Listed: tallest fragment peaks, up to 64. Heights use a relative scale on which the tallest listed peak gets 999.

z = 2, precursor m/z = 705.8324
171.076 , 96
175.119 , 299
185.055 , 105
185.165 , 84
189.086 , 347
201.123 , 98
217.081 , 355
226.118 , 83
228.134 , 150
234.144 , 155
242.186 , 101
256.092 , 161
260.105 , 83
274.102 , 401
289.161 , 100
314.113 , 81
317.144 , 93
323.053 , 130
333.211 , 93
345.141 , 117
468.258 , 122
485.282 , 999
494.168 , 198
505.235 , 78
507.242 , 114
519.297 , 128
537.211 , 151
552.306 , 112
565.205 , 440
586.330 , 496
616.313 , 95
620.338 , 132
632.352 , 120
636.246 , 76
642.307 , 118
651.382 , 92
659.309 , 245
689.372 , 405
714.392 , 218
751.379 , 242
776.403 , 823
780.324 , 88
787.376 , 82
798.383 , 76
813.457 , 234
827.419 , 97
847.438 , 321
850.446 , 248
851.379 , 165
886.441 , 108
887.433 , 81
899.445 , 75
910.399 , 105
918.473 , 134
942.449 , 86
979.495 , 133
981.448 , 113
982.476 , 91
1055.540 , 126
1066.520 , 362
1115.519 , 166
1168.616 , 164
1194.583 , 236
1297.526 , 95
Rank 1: SEGASEVMTWVSK
Confidence: high, 99%
Precursor mass error: +0.4 ppm | Matched intensity: 26% | Cleavages seen: 9 of 12 | Observed mass: 1409.650 Da | Residues whose order the peaks leave open: S1-E2, T9-W10, S12-K13
Marked peaks: y2 = 234.144 | y3 = 333.211 | y5 = 620.338 | y6 = 751.379 | y7 = 850.446 | y8 = 979.495 | y9 = 1066.520 | y11 = 1194.583 | b2 = 217.081 | b3 = 274.102 | b4 = 345.141 | b3-H2O = 256.092 | a2 = 189.086 | a4 = 317.144

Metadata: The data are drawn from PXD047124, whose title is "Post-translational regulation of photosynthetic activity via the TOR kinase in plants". The sample was sourced from Nicotiana benthamiana. Protease: trypsin. Acquired on Q Exactive with HCD.